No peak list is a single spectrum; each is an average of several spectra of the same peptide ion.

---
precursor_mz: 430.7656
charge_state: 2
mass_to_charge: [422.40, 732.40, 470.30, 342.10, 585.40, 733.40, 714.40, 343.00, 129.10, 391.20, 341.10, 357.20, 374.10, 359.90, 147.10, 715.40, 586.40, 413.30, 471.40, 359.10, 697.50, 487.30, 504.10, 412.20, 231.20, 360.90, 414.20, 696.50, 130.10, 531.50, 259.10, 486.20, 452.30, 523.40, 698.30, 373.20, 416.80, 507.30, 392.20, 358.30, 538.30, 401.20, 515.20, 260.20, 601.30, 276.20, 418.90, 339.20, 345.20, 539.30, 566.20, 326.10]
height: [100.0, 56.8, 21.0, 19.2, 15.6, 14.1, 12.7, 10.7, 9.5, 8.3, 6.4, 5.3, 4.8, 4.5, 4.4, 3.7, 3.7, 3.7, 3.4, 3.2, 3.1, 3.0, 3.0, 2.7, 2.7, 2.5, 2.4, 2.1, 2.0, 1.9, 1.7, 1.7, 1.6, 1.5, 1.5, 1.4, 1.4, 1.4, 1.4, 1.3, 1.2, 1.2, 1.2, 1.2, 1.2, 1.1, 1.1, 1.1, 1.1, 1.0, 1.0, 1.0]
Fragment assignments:
y1+: 147.10
y3+: 357.20
y4+: 470.30
y5+: 585.40
y6+: 732.40
b3+: 391.20
b6+: 714.40
y1-H2O+: 129.10
b3-NH3+: 374.10
b4-NH3+: 487.30
b6-H2O+: 696.50
b6-NH3+: 697.50
y3+ isotope: 358.30
b3+ isotope: 392.20
y4+ isotope: 471.40
y5+ isotope: 586.40
y6+ isotope: 733.40
Possible identities:
1) KFDLPLK (prob. 0.99)
Share of listed intensity explained: 47% | Bonds covered: 5 of 6 | Source protein: Probable ATP-citrate synthase subunit 2 (SPAC22A12.16, O13907) | Residues: 458-464 | Protein's organism: Schizosaccharomyces pombe

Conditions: Sample origin: Schizosaccharomyces pombe. The experiment used CID for fragmentation. Fragment m/z values are accurate only to about 0.5.